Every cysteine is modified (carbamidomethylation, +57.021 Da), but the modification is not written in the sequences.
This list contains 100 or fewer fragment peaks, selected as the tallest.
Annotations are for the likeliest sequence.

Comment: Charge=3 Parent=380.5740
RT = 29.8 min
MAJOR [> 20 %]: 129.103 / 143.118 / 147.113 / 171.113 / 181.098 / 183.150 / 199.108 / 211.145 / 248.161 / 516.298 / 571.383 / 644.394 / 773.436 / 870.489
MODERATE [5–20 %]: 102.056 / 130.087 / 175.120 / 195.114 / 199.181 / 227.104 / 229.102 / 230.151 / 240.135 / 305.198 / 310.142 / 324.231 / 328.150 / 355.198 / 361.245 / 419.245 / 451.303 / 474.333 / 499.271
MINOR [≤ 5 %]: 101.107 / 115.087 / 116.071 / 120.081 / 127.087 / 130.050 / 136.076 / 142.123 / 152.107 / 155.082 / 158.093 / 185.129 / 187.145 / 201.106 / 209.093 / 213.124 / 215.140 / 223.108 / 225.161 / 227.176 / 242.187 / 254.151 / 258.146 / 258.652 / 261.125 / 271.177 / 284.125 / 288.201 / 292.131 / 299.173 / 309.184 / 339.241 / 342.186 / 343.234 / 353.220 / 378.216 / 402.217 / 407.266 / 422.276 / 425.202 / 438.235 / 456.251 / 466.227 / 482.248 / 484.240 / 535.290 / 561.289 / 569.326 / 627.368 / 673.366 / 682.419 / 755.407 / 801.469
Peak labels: 101.107 = imm. K; 102.056 = imm. E; 116.071 = y2-NH3(2+); 129.103 = y1-H2O; 130.087 = y1-NH3; 147.113 = y1; 225.161 = b2-NH3; 230.151 = y2-H2O; 242.187 = b2; 248.161 = y2; 339.241 = b3; 343.234 = y3-H2O; 361.245 = y3; 422.276 = b4-H2O; 474.333 = y4; 569.326 = b5; 571.383 = y5; 682.419 = y6-H2O; 801.469 = y7
Call: LKPTEPLITK
ID confidence: near certain
Alternative assignments: none found
Modified residues: none
Molecular formula: C53H94N12O15
Mass error: +3.5 ppm
Intensity explained: 32%
Bonds covered: 7 of 9
Neutral mass: 1138.700 Da
Further peaks fit a co-eluting peptide: GLTPEKPMIR (3+, m/z 381.22): 171.113 = b2; 175.120 = y1; 288.201 = y2; 419.245 = y3; 516.298 = y4; 644.394 = y5; 773.436 = y6; 870.489 = y7

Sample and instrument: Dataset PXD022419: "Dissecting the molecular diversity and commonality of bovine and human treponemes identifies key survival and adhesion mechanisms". Conditions of this sample: material: cell pellet. The peptides come from proteins digested with trypsin. The mass spectrometer used for acquisition was Q Exactive.